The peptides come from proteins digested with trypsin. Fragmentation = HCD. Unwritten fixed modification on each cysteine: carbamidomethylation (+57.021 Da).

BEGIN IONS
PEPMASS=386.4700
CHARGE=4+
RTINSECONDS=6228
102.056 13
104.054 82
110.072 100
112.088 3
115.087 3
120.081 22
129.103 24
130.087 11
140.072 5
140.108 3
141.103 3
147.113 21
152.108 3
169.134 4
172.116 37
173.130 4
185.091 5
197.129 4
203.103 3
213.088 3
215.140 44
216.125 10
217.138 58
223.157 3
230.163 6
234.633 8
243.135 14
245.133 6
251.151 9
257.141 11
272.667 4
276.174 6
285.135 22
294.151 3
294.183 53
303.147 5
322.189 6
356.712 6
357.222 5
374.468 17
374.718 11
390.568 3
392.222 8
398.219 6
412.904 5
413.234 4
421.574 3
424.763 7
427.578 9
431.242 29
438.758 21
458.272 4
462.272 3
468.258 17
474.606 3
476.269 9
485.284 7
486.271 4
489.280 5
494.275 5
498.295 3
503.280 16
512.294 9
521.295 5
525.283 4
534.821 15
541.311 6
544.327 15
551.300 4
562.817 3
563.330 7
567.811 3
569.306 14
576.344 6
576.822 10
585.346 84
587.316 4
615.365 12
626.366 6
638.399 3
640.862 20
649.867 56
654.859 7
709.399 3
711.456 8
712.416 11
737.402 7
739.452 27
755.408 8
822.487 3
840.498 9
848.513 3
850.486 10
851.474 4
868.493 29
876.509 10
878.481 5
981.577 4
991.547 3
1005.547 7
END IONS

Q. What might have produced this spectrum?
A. MLETVRTPALHFK - near certain, 99%

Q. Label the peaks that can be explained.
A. 110.072: Imm-H; 585.346: y(10)^2; 104.054: Imm-M; 217.138: a(2); 649.867: y(11)^2; 294.183: y(2); 215.140: internal LE-CO; 431.242: y(3); 129.103: y(1)-H2O; 285.135: internal HF; 120.081: Imm-F; 147.113: y(1); 640.862: y(11)-H2O^2; 534.821: y(9)^2; 544.327: y(4); 243.135: internal LE; 102.056: Imm-E; 615.365: y(5); 712.416: y(6); 130.087: y(1)-NH3; 257.141: internal HF-CO; 216.125: y(3)^2; 251.151: internal LH; 485.284: y(8)^2; 398.219: internal LHF; 322.189: internal ALH; 356.712: y(6)^2; 276.174: y(2)-H2O; 576.344: y(10)-H2O^2; 245.133: b(2); 272.667: y(4)^2; 413.234: y(3)-H2O; 458.272: internal TVRT; 486.271: internal ETVR; 390.568: y(10)^3; 223.157: internal LH-CO; 112.088: Imm-R-NH3

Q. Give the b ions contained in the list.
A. b2.

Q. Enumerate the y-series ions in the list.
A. y1, y2, y3, y4, y5, y6, y8, y9, y10 and y11.

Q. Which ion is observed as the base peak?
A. The signal at m/z 110.072 corresponds to Imm-H, namely the immonium ion of histidine.